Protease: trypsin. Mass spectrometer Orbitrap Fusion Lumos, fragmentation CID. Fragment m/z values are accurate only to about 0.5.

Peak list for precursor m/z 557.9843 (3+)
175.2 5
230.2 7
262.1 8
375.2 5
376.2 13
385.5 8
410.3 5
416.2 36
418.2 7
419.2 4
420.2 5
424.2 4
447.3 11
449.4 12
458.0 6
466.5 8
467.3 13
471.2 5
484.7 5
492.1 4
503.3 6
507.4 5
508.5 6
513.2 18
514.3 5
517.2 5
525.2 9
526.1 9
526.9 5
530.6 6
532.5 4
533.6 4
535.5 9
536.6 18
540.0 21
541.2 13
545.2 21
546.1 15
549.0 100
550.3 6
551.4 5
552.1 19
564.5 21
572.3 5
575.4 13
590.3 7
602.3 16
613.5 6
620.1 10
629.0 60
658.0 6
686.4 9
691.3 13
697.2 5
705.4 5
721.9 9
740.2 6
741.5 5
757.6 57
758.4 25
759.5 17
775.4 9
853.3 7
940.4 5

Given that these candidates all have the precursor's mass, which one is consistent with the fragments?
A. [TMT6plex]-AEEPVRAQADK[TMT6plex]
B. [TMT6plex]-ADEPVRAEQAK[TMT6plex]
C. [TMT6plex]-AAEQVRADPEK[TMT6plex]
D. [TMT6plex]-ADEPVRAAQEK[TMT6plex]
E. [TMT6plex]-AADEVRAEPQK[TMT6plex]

Answer: B
Matched b and y ions by option: 4 for A, 15 for B, 5 for C, 11 for D and 3 for E.

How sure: very high, 99%
Peak identities:
376.2  y1+
416.2  b2+
447.3  y2+
449.4  b6++
466.5  y6++
484.7  b7++
517.2  a3+
545.2  b3+
549.0  b8++
552.1  p-H2O+++
564.5  y8++
575.4  y3+
613.5  b9++
629.0  y9++
686.4  y10++ or y4-H2O+
741.5  b5+
775.4  y5+